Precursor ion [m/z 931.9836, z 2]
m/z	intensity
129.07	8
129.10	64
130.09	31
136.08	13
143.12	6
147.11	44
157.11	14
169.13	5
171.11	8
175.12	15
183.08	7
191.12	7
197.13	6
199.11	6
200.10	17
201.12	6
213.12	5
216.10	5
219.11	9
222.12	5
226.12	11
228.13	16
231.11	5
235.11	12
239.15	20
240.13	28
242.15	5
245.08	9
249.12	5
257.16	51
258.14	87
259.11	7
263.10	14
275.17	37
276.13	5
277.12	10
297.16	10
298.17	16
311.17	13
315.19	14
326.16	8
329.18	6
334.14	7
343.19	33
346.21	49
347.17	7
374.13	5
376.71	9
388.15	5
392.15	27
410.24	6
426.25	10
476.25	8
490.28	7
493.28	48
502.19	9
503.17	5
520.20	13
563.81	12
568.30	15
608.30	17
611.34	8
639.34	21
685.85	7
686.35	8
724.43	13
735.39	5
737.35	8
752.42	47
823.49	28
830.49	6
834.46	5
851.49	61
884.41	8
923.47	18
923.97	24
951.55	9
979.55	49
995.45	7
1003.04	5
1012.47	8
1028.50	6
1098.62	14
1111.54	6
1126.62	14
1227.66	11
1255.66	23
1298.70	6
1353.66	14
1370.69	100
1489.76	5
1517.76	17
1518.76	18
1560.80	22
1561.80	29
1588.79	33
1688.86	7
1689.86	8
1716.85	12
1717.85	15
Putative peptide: RWPQALVQFEDFAQK
Confidence in the match: almost certain
Mods: none; Calculated monoisotopic mass: 1861.9475 Da; Precursor error: +2.8 ppm; Intensity explained: 85%; Protein match: NAD-dependent malic enzyme (maeA, B6EK11); Protein's organism: Aliivibrio salmonicida; Neutral mass: 1861.953 Da
What each peak is: 147.11 (y1), 275.17 (y2), 346.21 (y3), 493.28 (y4), 608.30 (y5), 737.35 (y6), 884.41 (y7), 1012.47 (y8), 1111.54 (y9), 343.19 (b2), 568.30 (b4), 639.34 (b5), 752.42 (b6), 851.49 (b7), 426.25 (b7^2), 979.55 (b8), 490.28 (b8^2), 1126.62 (b9), 563.81 (b9^2), 1255.66 (b10), 1370.69 (b11), 685.85 (b11^2), 1517.76 (b12), 1588.79 (b13), 1716.85 (b14), 129.10 (y1-H2O), 130.09 (y1-NH3), 257.16 (y2-H2O), 258.14 (y2-NH3), 329.18 (y3-NH3), 476.25 (y4-NH3), 995.45 (y8-NH3), 1688.86 (y14-H2O), 326.16 (b2-NH3), 735.39 (b6-NH3), 834.46 (b7-NH3), 1353.66 (b11-NH3), 315.19 (a2), 611.34 (a5), 724.43 (a6), 823.49 (a7), 951.55 (a8), 1098.62 (a9), 1227.66 (a10), 1489.76 (a12), 1560.80 (a13), 923.47 (precursor-NH3^2), 191.12 (int FA-CO), 200.10 (int QA), 219.11 (int FA), 226.12 (int PQ), 228.13 (int VQ), 235.11 (int DF-CO), 245.08 (int ED), 249.12 (int FE-CO), 259.11 (int FE-H2O), 263.10 (int DF), 276.13 (int QF), 277.12 (int FE), 297.16 (int PQA), 334.14 (int DFA), 347.17 (int FAQ), 374.13 (int FED-H2O), 392.15 (int FED), 410.24 (int PQAL), 520.20 (int QFED), 686.35 (b11^2 M+1), 923.97 (precursor-NH3^2 M+1), 1518.76 (b12 M+1), 1561.80 (a13 M+1), 1689.86 (y14-H2O M+1), 1717.85 (b14 M+1)

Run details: Taxonomy: Aliivibrio salmonicida LFI1238. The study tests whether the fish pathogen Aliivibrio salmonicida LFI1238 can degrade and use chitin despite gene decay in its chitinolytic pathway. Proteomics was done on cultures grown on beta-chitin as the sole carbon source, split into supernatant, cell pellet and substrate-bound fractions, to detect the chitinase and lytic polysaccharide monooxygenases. The digestion used trypsin. Instrument: Q Exactive; fragmentation: HCD.